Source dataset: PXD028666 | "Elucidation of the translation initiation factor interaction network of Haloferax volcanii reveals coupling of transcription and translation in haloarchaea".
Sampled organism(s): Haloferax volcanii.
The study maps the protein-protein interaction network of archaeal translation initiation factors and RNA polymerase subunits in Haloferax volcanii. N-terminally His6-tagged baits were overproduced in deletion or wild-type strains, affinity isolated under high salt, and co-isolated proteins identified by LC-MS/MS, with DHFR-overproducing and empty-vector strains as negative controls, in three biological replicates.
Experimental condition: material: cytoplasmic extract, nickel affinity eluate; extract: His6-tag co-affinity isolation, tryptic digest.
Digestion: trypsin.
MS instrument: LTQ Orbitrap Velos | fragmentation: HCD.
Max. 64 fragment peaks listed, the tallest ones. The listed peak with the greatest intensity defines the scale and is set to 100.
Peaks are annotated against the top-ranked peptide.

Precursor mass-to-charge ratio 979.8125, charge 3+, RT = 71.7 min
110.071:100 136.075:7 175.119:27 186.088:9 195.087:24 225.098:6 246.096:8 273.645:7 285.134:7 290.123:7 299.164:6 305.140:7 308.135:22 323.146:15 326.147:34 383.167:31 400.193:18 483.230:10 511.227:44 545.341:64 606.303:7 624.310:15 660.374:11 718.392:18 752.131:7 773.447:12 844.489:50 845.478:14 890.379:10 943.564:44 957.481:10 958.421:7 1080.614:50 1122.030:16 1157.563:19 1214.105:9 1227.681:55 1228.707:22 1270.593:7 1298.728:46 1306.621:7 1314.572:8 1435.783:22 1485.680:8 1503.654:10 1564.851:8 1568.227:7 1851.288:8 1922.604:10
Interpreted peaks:
  110.071 immonium H
  545.341 y4
  1227.681 y10
  1080.614 y9
  844.489 y7
  1298.728 y11
  943.564 y8
  511.227 b5
  326.147 b3
  383.167 b4
  175.119 y1
  195.087 int(HG)
  308.135 b3-H2O
  1435.783 y12
  1157.563 y22++
  718.392 y12++
  1122.030 y21++
  624.310 b6
  323.146 int(HGQ)
  773.447 y6
  660.374 y5
  483.230 a5
  1214.105 y23++
  186.088 int(GQ)
  285.134 int(FH)
  136.075 immonium Y
  606.303 b6-H2O
  225.098 int(SH)
ID: TSHGQLAGSGEGYGAEHAFHVALDKLER (very high, 99%)
Precursor mass error: -0.3 ppm
Intensity explained: 80%
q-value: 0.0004